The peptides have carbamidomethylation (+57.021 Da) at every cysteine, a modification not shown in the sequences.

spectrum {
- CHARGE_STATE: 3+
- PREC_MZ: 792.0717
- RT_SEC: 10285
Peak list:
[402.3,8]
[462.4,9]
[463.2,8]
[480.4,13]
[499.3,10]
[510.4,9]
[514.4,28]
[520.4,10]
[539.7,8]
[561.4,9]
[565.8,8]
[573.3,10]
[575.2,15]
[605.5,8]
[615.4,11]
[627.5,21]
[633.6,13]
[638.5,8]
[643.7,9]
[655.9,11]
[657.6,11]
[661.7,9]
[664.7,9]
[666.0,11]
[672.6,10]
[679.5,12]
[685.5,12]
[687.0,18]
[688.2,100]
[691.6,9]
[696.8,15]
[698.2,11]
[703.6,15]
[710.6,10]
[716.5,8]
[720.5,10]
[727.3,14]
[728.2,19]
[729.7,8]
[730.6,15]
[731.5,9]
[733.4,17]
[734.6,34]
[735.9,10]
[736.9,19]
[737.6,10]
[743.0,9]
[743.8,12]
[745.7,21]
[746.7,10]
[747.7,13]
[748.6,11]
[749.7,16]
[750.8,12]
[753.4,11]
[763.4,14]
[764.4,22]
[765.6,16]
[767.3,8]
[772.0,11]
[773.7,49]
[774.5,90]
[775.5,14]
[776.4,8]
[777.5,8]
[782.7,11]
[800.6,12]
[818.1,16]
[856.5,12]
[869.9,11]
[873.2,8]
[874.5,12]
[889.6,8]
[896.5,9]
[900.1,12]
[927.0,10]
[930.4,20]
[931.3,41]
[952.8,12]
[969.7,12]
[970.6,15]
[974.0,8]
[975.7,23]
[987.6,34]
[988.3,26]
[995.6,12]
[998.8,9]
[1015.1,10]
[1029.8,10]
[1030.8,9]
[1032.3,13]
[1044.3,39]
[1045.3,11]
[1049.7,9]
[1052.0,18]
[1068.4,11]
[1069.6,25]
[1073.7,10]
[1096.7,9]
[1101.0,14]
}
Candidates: {"SANEIGLDLNYSVEELIELSR(+10.01)": "tentative, 60%"}
Peak assignments: 402.3 b4, 514.4 y4 or b10^2, 685.5 b7, 753.4 b14^2, 818.1 b15^2, 874.5 b16^2, 931.3 b17^2, 995.6 b18^2, 1052.0 b19^2 or y18^2

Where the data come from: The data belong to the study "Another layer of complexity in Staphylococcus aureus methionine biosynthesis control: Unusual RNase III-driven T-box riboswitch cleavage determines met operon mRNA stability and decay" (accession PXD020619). Sample: Staphylococcus aureus subsp. aureus str. Newman. Digestion enzyme: trypsin. Ion dissociation was performed by CID. Fragment masses are of low resolution, good to about 0.5 m/z.